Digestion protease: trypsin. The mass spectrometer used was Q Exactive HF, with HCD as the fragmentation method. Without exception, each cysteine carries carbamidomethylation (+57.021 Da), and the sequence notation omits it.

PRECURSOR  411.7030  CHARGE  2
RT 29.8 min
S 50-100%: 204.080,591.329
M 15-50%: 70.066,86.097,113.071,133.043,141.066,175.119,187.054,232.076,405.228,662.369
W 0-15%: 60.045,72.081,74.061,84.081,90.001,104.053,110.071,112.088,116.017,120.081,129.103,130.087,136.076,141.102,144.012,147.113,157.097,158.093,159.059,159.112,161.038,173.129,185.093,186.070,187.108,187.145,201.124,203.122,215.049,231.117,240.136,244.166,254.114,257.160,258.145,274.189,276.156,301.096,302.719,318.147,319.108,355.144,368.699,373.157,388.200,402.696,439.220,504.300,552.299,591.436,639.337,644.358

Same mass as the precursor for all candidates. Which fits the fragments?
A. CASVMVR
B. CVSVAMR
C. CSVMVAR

Candidate A. b and y ions with a match: 8 for A, 2 for B and 2 for C.

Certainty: 0.99
Fragment annotation: y1 175.119, y2 274.189, y3 405.228, y4 504.300, y5 591.329, y6 662.369, b2 232.076, b3 319.108, y1-NH3 158.093, y2-NH3 257.160, y3-NH3 388.200, y6-H2O 644.358, b3-H2O 301.096, a1 133.043, a2 204.080, p-H2O++ 402.696, int(SV-CO) 159.112, int(SV) 187.108, int(VM-CO) 203.122, int(VM) 231.117, int(ASV-H2O) 240.136, int(ASV) 258.145, int(SVM) 318.147, imm. S 60.045, imm. V 72.081, imm. M 104.053, imm. R-NH3 112.088